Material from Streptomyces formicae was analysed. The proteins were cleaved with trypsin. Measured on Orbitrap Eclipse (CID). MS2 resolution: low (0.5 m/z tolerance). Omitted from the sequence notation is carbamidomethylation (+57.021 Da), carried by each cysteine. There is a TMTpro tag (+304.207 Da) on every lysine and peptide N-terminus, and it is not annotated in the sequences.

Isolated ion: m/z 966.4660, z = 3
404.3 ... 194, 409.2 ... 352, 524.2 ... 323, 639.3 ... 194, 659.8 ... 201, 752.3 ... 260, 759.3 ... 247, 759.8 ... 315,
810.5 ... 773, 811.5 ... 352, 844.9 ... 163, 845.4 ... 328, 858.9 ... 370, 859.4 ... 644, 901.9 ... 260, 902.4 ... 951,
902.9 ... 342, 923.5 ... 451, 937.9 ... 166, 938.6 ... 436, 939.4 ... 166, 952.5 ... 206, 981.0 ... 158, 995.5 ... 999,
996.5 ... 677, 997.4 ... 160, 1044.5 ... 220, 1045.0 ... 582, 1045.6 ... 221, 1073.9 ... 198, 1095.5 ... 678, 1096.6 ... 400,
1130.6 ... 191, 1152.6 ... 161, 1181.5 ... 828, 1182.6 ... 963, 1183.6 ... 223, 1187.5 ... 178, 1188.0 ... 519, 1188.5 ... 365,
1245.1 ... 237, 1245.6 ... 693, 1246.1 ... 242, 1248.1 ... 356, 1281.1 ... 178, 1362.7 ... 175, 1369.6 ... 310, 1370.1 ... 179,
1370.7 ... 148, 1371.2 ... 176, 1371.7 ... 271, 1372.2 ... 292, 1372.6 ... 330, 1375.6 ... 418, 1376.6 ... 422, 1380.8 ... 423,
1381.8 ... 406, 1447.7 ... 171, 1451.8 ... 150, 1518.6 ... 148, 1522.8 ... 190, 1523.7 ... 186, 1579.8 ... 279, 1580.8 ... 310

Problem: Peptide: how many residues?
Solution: It has 23 residues.

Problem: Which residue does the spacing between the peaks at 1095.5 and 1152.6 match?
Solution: A gap of 57.1 fits glycine (G), residue mass 57.0.

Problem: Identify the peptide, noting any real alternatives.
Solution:
#1 VYQDIGDGLDAAGHWGWIDDAYR (very high, 99%)

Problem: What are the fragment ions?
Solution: 404.3: b1, 409.2: y3, 524.2: y4, 639.3: y5, 659.8: y10 2+, 752.3: y6, 759.8: y13 2+, 810.5: b4, 811.5: b4 M+1, 859.4: b14 2+, 902.4: y16 2+, 923.5: b5, 938.6: y7, 939.4: y7 M+1, 952.5: b15 2+, 981.0: b16 2+, 995.5: y8, 996.5: y8 M+1, 1044.5: y19 2+, 1073.9: b17 2+, 1095.5: b7, 1096.6: b7 M+1, 1130.6: b18 2+, 1152.6: b8, 1181.5: y9, 1188.0: b19 2+, 1245.6: b20 2+, 1281.1: b21 2+, 1375.6: y11, 1376.6: y11 M+1, 1380.8: b10, 1381.8: b10 M+1, 1451.8: b11, 1522.8: b12, 1523.7: b12 M+1, 1579.8: b13, 1580.8: b13 M+1